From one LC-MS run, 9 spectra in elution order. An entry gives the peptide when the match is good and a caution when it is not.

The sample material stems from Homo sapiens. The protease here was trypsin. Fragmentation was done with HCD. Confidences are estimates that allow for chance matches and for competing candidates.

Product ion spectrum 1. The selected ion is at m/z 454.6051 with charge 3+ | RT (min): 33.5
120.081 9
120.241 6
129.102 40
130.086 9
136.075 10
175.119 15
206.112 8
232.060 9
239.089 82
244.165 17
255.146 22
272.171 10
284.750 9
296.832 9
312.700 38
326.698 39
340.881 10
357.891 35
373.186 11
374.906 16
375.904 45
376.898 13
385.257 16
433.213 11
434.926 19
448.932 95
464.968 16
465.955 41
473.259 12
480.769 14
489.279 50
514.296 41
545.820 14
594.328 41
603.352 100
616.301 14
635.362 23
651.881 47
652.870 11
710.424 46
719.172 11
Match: RPLREPVEIPR
Certainty: 99%
Modifications: none
Calculated monoisotopic mass: 1360.7939 Da
Cleavages seen: 6 of 10
Measured neutral mass: 1360.793 Da
Peak assignments:
m/z 175.119: y1
m/z 255.146: y2-NH3
m/z 272.171: y2
m/z 326.698: b5^2
m/z 385.257: y3
m/z 448.932: parent-NH3^3
m/z 480.769: b8-NH3^2
m/z 489.279: b8^2
m/z 514.296: y4
m/z 545.820: b9^2
m/z 603.352: y10^2
m/z 635.362: b5-NH3
m/z 710.424: y6

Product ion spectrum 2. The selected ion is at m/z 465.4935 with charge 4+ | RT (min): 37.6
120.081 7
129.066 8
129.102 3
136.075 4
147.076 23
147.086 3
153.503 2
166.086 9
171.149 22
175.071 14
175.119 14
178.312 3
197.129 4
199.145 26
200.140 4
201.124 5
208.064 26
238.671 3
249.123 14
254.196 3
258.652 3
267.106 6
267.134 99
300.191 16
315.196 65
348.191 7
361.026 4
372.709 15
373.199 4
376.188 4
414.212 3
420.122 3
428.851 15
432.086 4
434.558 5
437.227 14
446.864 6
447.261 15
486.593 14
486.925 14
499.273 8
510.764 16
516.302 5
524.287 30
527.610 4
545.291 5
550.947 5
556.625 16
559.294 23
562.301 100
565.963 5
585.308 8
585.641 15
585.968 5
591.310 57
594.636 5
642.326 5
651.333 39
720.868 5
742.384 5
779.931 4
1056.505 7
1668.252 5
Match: SSNIRPSPFEDLNARR
Certainty: 99%
Modifications: none
Calculated monoisotopic mass: 1857.9446 Da
Cleavages seen: 12 of 15
Measured neutral mass: 1857.945 Da
Peak assignments:
m/z 120.081: imm(F)
m/z 147.076: a2
m/z 175.071: b2
m/z 175.119: y1
m/z 258.652: y4^2
m/z 315.196: y5^2
m/z 372.709: y6^2
m/z 373.199: y9^3
m/z 434.558: y11^3
m/z 437.227: y7^2
m/z 486.593: y12^3
m/z 486.925: y12^3 M+1
m/z 499.273: y4-NH3
m/z 510.764: y8^2
m/z 516.302: y4
m/z 524.287: y13^3
m/z 559.294: y9^2
m/z 562.301: y14^3
m/z 591.310: y15^3
m/z 642.326: y11-H2O^2
m/z 651.333: y11^2
m/z 720.868: y12-NH3^2
m/z 742.384: b7

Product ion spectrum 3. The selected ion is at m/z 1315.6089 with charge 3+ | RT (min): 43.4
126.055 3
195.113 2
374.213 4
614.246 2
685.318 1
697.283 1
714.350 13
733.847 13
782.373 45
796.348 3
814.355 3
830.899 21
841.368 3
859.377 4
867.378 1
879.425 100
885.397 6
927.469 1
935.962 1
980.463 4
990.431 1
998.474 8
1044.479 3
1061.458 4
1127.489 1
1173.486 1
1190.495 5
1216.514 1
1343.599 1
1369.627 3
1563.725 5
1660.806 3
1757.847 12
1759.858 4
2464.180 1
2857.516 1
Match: DQSEATQVMAEPGEGGSETVALPPPPPSEEGGVPQDAAGR
Certainty: 90%
Modifications: none
Calculated monoisotopic mass: 3943.8018 Da
Cleavages seen: 13 of 39
Measured neutral mass: 3943.805 Da
Peak assignments:
m/z 195.113: int(PP)
m/z 374.213: y4
m/z 614.246: b6-H2O
m/z 685.318: y14^2
m/z 714.350: y7
m/z 733.847: y15^2
m/z 782.373: y16^2
m/z 830.899: y17^2
m/z 841.368: b8-H2O
m/z 859.377: b8
m/z 879.425: y18^2
m/z 927.469: y10
m/z 935.962: y19^2
m/z 990.431: b9
m/z 1061.458: b10
m/z 1173.486: b11-NH3
m/z 1190.495: b11
m/z 1369.627: y14
m/z 1563.725: y16
m/z 1660.806: y17
m/z 1757.847: y18

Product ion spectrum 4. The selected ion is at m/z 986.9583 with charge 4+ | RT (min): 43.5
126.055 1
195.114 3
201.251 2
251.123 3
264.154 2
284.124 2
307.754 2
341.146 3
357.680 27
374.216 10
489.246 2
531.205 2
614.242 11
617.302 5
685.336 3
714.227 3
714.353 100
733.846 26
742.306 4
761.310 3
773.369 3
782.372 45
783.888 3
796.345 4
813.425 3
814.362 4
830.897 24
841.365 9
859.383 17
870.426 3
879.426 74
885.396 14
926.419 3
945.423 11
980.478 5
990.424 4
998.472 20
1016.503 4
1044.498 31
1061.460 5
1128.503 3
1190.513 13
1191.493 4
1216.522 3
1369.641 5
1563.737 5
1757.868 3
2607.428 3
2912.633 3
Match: DQSEATQVMAEPGEGGSETVALPPPPPSEEGGVPQDAAGR
Certainty: 90%
Modifications: none
Calculated monoisotopic mass: 3943.8018 Da
Cleavages seen: 15 of 39
Measured neutral mass: 3943.804 Da
Peak assignments:
m/z 195.114: int(PP)
m/z 284.124: int(EPG)
m/z 341.146: int(PQD)
m/z 357.680: y7^2
m/z 374.216: y4
m/z 489.246: y5
m/z 531.205: b5
m/z 614.242: b6-H2O
m/z 617.302: y6
m/z 714.353: y7
m/z 733.846: y15^2
m/z 742.306: b7-H2O
m/z 773.369: y16-H2O^2
m/z 782.372: y16^2
m/z 813.425: y8
m/z 830.897: y17^2
m/z 841.365: b8-H2O
m/z 859.383: b8
m/z 879.426: y18^2
m/z 990.424: b9
m/z 1061.460: b10
m/z 1190.513: b11
m/z 1369.641: y14
m/z 1563.737: y16
m/z 1757.868: y18

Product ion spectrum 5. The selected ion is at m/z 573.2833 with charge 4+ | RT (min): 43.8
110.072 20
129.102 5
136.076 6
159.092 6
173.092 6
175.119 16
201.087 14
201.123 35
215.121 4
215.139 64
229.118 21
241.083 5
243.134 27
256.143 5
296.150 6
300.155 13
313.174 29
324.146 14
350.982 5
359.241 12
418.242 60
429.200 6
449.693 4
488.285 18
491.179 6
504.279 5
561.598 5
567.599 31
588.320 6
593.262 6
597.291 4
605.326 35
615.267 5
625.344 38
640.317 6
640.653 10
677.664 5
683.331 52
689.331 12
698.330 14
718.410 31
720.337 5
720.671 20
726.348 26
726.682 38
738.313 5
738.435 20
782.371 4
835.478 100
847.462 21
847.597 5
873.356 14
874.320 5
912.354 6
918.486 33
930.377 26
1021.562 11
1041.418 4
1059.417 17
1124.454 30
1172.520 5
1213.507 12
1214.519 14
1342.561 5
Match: LEEEAREEEGPWPLHEALR
Certainty: 99%
Modifications: none
Calculated monoisotopic mass: 2289.1026 Da
Cleavages seen: 13 of 18
Measured neutral mass: 2289.104 Da
Peak assignments:
m/z 110.072: imm(H)
m/z 159.092: imm(W)
m/z 173.092: int(EA-CO)
m/z 175.119: y1
m/z 201.087: int(EA)
m/z 215.139: a2
m/z 243.134: b2
m/z 313.174: y5^2
m/z 359.241: y3
m/z 418.242: y7^2
m/z 429.200: b7^2
m/z 488.285: y4
m/z 588.320: y10^2
m/z 625.344: y5
m/z 640.317: y16^3
m/z 640.653: y16^3 M+1
m/z 683.331: y17^3
m/z 726.348: y18^3
m/z 726.682: y18^3 M+1
m/z 738.435: y6
m/z 835.478: y7
m/z 1021.562: y8
m/z 1172.520: b10

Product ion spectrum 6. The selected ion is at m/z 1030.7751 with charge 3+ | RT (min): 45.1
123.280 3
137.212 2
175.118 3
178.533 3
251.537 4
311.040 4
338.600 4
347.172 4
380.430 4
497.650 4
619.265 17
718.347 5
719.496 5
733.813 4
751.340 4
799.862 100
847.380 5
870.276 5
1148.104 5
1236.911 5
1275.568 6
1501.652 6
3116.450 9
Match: EVMEEQMEVEEQPPEGEEIEVAEEDR isolated at M+1
Certainty: 90%
Modifications: none
Calculated monoisotopic mass: 3088.3013 Da
Cleavages seen: 7 of 25
Measured neutral mass: 3089.303 Da (M+1 peak)
Peak assignments:
m/z 175.118: y1
m/z 619.265: y5
m/z 718.347: y6
m/z 751.340: y13^2
m/z 799.862: y14^2
m/z 847.380: y7
m/z 1275.568: y11
m/z 1501.652: y13

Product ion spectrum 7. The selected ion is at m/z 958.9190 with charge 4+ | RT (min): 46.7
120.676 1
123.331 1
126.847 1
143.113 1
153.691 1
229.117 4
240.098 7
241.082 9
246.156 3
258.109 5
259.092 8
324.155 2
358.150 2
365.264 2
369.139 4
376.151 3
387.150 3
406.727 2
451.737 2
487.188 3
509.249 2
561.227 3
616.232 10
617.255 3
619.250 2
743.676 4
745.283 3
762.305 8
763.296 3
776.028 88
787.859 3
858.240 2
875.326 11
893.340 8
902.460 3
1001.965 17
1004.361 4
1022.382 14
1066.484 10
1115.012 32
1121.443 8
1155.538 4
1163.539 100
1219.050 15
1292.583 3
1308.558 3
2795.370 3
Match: EVM[Oxidation]EEQMEVEEQPPEGEEIEVAEEDRLEEEAR
Certainty: 90%
Modifications: oxidation on M3
Calculated monoisotopic mass: 3831.6463 Da
Cleavages seen: 14 of 31
Measured neutral mass: 3831.647 Da
Peak assignments:
m/z 229.117: b2
m/z 240.098: int(EQ-H2O)
m/z 241.082: int(EE-H2O)
m/z 246.156: y2
m/z 258.109: int(EQ)
m/z 259.092: int(EE)
m/z 324.155: int(PPE)
m/z 369.139: int(EEQ-H2O)
m/z 376.151: b3
m/z 387.150: int(EEQ)
m/z 451.737: y7^2
m/z 487.188: b4-H2O
m/z 509.249: y8^2
m/z 616.232: b5-H2O
m/z 743.676: y19^3
m/z 762.305: b6
m/z 776.028: y20^3
m/z 787.859: y13^2
m/z 875.326: b7-H2O
m/z 893.340: b7
m/z 902.460: y7
m/z 1001.965: y17^2
m/z 1004.361: b8-H2O
m/z 1022.382: b8
m/z 1066.484: y18^2
m/z 1115.012: y19^2
m/z 1121.443: b9
m/z 1163.539: y20^2
m/z 1219.050: y21-NH3^2

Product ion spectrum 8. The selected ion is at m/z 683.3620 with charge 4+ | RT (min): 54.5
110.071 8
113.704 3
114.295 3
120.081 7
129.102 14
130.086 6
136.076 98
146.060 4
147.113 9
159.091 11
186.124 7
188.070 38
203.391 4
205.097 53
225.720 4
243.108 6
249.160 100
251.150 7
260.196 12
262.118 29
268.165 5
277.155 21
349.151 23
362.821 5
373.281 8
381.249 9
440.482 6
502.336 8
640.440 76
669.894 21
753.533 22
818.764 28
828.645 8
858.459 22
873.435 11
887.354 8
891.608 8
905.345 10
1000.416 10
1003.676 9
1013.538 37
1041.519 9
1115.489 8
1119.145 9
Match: LYNQGKPVNFDDYGDIHIPAVILK isolated at M+1
Certainty: 70%
Close rivals: LYN[Deamidated]QGKPVNFDDYGDIHIPAVILK, 10%; LYNQ[Deamidated]GKPVNFDDYGDIHIPAVILK, 5%
Measured neutral mass: 2729.419 Da (M+1 peak)
Peak assignments under the best match:
m/z 110.071: imm(H)
m/z 120.081: imm(F)
m/z 129.102: y1-H2O
m/z 130.086: y1-NH3
m/z 136.076: imm(Y)
m/z 147.113: y1
m/z 186.124: int(GK)
m/z 243.108: int(NQ)
m/z 249.160: a2
m/z 251.150: int(IH)
m/z 260.196: y2
m/z 262.118: int(NF)
m/z 268.165: int(PAV)
m/z 277.155: b2
m/z 373.281: y3
m/z 381.249: int(IPAV)
m/z 502.336: y9^2
m/z 640.440: y6
m/z 669.894: y12^2
m/z 858.459: y15^2
m/z 1003.676: y9
m/z 1013.538: y18^2

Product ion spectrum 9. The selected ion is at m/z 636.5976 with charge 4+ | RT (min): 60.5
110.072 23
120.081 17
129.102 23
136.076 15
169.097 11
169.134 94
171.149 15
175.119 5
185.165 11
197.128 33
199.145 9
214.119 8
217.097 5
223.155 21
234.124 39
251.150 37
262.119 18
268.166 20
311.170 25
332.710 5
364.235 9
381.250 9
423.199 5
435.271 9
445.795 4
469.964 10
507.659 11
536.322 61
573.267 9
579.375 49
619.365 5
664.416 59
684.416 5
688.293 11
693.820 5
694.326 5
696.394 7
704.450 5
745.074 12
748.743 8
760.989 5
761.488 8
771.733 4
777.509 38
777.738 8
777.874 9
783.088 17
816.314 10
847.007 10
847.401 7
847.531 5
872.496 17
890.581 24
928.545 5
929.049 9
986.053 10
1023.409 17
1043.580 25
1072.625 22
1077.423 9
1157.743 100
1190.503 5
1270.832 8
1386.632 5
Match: PVNFDDYGDIHIPAVILKTFLR
Certainty: 99%
Modifications: none
Calculated monoisotopic mass: 2542.3584 Da
Cleavages seen: 17 of 21
Measured neutral mass: 2542.361 Da
Peak assignments:
m/z 110.072: imm(H)
m/z 120.081: imm(F)
m/z 136.076: imm(Y)
m/z 169.097: int(PA)
m/z 169.134: a2
m/z 175.119: y1
m/z 197.128: b2
m/z 214.119: int(VN)
m/z 223.155: int(IH-CO)
m/z 234.124: int(NF-CO)
m/z 251.150: int(IH)
m/z 262.119: int(NF)
m/z 268.166: int(PAV)
m/z 311.170: b3
m/z 332.710: y5^2
m/z 364.235: int(IHI)
m/z 381.250: int(IPAV)
m/z 423.199: int(GDIH)
m/z 435.271: y3
m/z 445.795: y7^2
m/z 469.964: y12^3
m/z 507.659: y13^3
m/z 536.322: y4
m/z 573.267: b5
m/z 579.375: y10^2
m/z 619.365: y16^3
m/z 664.416: y5
m/z 688.293: b6
m/z 693.820: b12^2
m/z 694.326: b12^2 M+1
m/z 704.450: y12^2
m/z 745.074: y19^3
m/z 760.989: y13^2
m/z 761.488: y13^2 M+1
m/z 777.509: y6
m/z 777.874: b14^2
m/z 783.088: y20^3
m/z 847.007: y15^2
m/z 890.581: y7
m/z 928.545: y16^2
m/z 929.049: y16^2 M+1
m/z 986.053: y17^2
m/z 1023.409: b9
m/z 1043.580: y18^2
m/z 1157.743: y10
m/z 1270.832: y11
m/z 1386.632: b12